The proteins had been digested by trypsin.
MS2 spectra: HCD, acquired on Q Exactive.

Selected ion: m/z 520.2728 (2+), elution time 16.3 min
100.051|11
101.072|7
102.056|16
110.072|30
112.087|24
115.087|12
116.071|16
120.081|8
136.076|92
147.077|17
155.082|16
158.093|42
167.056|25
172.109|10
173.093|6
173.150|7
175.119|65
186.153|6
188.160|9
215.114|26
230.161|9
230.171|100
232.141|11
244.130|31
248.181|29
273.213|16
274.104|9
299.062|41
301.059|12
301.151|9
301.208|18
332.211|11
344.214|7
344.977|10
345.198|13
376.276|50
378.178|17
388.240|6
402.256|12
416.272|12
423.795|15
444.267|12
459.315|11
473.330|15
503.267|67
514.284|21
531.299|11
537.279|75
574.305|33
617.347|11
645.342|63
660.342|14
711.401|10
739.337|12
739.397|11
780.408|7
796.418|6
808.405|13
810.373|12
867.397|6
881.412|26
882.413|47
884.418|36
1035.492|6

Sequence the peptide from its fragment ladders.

Precursor: m/z 520.2728; charge: 2+; neutral mass: 1038.531 Da.

For the y series, read from the C-terminus and start from water plus a proton (19.018):
y1 175.119: +156.101 = R
y2 232.141: +57.022 = G
y? 537.279: +305.138 = an unassigned stretch
y? 739.337: +202.058 = a gap that could be A + M, or D + S
Subtracting the last y ion from MH+: 300.20 = A with the terminal +229.16

b ions, from the N-terminus, starting at a proton (1.007):
b1 301.208: +300.201 = A with the terminal +229.16
b2 388.240: +87.032 = S
b3 503.267: +115.027 = D
b4 574.305: +71.038 = A
b5 645.342: +71.037 = A
b6 808.405: +163.063 = Y
Delta mass, final b ion to full peptide (MH+ minus water): 213.12 = a gap that could be G + R, or N + V

Answer: the peptide is [TMT6plex]-ASDAAYGR, with calculated mass 1038.530 Da.

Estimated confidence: secure
Marked peaks:
Imm-R-NH3	112.09
Imm-Y	136.08
y(1)-NH3	158.09
y(1)	175.12
y(2)-NH3	215.11
intact tag	230.17
y(2)	232.14
a(1)	273.21
int(SDA)	274.10
b(1)	301.21
y(3)-NH3	378.18
b(2)	388.24
b(3)	503.27
y(5)	537.28
b(4)	574.31
a(5)	617.35
b(5)	645.34
y(7)	739.34
a(6)	780.41
b(6)	808.41